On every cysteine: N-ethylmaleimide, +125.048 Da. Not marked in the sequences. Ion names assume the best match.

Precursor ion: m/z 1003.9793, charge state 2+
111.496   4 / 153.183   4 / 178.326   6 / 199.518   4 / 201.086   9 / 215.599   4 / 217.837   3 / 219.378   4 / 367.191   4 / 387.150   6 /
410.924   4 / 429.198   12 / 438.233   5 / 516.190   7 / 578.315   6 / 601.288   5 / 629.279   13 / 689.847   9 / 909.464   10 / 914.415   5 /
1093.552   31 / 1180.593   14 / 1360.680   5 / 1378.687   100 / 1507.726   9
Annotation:
b2: 201.09
b4: 429.20
y6: 578.32
b6: 629.28
y14++: 689.85
y9: 909.46
b9: 914.42
y11: 1093.55
y12: 1180.59
y14-H2O: 1360.68
y14: 1378.69
y15: 1507.73
Top candidate: AELDAEPTSPSPSFATTSAK
Probability: 90%
Modifications: none
Monoisotopic mass: 2005.9480 Da
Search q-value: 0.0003
Neutral mass: 2005.944 Da

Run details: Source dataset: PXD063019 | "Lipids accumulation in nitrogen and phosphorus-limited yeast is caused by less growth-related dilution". The study covers Yarrowia lipolytica and Rhodotorula toruloides. Sample details: strain: IFO0880; material: cells; method: label-free data-dependent acquisition, Orbitrap Fusion Lumos. The sample was digested using trypsin. How were the ions fragmented? By HCD.